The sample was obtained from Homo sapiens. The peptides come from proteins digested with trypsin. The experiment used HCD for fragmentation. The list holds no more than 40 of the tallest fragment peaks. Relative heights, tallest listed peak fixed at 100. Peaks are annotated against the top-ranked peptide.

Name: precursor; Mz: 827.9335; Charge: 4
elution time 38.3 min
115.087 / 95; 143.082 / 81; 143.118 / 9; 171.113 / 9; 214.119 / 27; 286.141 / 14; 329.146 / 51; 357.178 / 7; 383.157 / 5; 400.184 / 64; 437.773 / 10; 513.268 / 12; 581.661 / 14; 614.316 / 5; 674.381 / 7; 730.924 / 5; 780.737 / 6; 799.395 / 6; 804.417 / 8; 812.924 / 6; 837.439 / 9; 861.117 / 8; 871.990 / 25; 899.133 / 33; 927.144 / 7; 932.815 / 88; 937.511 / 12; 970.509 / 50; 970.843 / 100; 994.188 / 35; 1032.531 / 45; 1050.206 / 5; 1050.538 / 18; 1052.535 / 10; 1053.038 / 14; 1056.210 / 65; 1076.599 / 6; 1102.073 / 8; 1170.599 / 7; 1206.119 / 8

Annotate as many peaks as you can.
437.77 y7++ | 1076.60 y9 +SD | 674.38 y12++ +SAL | 730.92 y13++ +L | 871.99 y16++ +PNA | 581.66 y16+++ | 937.51 y17++ +M | 1052.54 y19++ +DD | 1102.07 y20++ +V | 1170.60 y21++ +H | 780.74 y21+++ | 1206.12 y22++ +A | 804.42 y22+++ | 837.44 y23+++ +V | 861.12 y24+++ +A | 899.13 y25+++ +N | 932.82 y26+++ +T | 970.51 y27+++ +L | 994.19 y28+++ +A | 1032.53 y29+++ +D | 1056.21 y30+++ +A | 143.08 b1 +[+43.0058]-V | 214.12 b2 +A | 329.15 b3 +D | 400.18 b4 +A | 513.27 b5 +L | 614.32 b6 +T | 799.40 b8 +NA | 115.09 a1 | 143.12 internal-AV-CO | 171.11 internal-AV | 970.84 y27+++ 13C | 1053.04 y19++ 13C

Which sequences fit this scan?
[+43.0058]-VADALTNAVAHVDDMPNALSALSDLHAHKLR 99%

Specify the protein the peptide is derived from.
Hemoglobin subunit alpha (HBA1, P69905), residues 63 to 93.

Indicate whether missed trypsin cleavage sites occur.
Total missed: 1 (after K29).